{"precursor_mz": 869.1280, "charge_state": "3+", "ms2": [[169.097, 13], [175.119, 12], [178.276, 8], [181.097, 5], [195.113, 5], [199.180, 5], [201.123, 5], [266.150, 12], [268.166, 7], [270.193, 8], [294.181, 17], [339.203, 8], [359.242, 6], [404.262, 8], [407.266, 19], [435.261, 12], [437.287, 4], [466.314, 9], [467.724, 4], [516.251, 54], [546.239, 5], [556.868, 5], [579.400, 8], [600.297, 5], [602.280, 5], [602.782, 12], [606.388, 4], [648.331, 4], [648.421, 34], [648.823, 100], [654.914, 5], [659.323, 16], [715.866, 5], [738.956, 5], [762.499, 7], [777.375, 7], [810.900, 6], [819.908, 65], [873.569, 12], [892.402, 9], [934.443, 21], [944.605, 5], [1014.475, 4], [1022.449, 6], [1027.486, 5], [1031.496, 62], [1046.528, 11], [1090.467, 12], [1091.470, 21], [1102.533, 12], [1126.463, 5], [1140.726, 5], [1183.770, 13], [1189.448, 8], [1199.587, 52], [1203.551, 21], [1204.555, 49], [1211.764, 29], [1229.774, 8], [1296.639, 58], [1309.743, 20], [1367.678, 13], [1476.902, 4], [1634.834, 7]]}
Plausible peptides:
  RIPVLS(ph)PKPAVAPPAPPSSSQLC(cam)R 99%
Modifications: phosphorylation on S6 and carbamidomethylation on C23 | Explained intensity: 60% | Bond coverage: 11 of 23 | Order taken from the database: R1-I2, P3-V4, S6-K8, P9-V11, P17-C23
Fragment assignments: y12²⁺ = 648.82 | y9 = 1031.50 | y12 = 1296.64 | y9²⁺ = 516.25 | y11 = 1199.59 | b6-H3PO4 = 648.42 | b12-H3PO4 = 1211.76 | y8 = 934.44 | b12 = 1309.74 | PA internal = 169.10 | y13 = 1367.68 | b8-H3PO4 = 873.57 | y10 = 1102.53 | y1 = 175.12 | APP internal = 266.15 | b4 = 466.31 | b5 = 579.40 | b2 = 270.19 | PAVA internal = 339.20 | y16 = 1634.83 | PAV internal = 268.17 | b11-H3PO4 = 1140.73 | PP internal = 195.11 | b15-H3PO4²⁺ = 738.96 | y11²⁺ = 600.30 | b13-H3PO4²⁺ = 654.91 | b15-H3PO4 = 1476.90 | y8²⁺ = 467.72 | b12-H3PO4²⁺ = 606.39 | b8-H3PO4²⁺ = 437.29 | y9-NH3 = 1014.48

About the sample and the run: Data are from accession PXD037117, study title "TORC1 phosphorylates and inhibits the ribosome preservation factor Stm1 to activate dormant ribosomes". The study covers Saccharomyces cerevisiae and Homo sapiens. Experimental condition: extract: phosphopeptides (Fe(III)-IMAC enrichment). Acquisition instrument: Orbitrap Fusion Lumos.